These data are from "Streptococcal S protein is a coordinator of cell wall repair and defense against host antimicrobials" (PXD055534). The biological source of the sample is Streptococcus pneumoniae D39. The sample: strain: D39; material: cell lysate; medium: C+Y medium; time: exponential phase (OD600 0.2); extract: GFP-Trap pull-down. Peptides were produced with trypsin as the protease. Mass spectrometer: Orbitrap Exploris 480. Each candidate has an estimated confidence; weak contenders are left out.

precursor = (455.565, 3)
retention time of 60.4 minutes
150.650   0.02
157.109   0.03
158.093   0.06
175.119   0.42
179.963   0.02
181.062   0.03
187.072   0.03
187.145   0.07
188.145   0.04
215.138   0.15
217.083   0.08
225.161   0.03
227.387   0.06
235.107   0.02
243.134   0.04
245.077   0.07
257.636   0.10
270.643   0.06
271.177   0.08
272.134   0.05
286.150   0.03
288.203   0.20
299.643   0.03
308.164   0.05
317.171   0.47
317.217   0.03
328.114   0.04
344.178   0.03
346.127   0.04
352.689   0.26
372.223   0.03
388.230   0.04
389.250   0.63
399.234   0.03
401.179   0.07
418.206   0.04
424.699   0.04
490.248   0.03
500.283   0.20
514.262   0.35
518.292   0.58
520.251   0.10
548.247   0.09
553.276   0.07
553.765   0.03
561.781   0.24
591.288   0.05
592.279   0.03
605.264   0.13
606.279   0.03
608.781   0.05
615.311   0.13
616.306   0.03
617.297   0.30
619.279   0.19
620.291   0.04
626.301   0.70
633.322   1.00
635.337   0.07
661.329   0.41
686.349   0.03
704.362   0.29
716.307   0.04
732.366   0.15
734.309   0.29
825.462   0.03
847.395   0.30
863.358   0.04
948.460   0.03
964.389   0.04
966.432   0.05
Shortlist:
1. IERDFADETIR	99%
Mods: none
Share of listed intensity explained: 72%
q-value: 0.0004
Protein: DEAD-box ATP-dependent RNA helicase CshA (cshA, P0A4D7)
Organism: Streptococcus pneumoniae
Order not fixed by the main ion series: none
Annotated peaks:
633.322,y5
626.301,y10 2+
389.250,y3
518.292,y4
175.119,y1
661.329,b5
514.262,b4
617.297,y10-H2O 2+
847.395,b7
704.362,y6
561.781,y9 2+
500.283,y4-H2O
288.203,y2
732.366,b6
215.138,a2
615.311,y5-H2O
257.636,b4 2+
548.247,ERDF internal
217.083,DE-CO internal
271.177,y2-NH3
245.077,DE internal
401.179,ERD internal
158.093,y1-NH3
272.134,RD internal
243.134,b2
346.127,DET internal
328.114,DET-H2O internal
399.234,b3
372.223,y3-NH3
286.150,ER internal
686.349,y6-H2O
187.072,AD internal
157.109,y1-H2O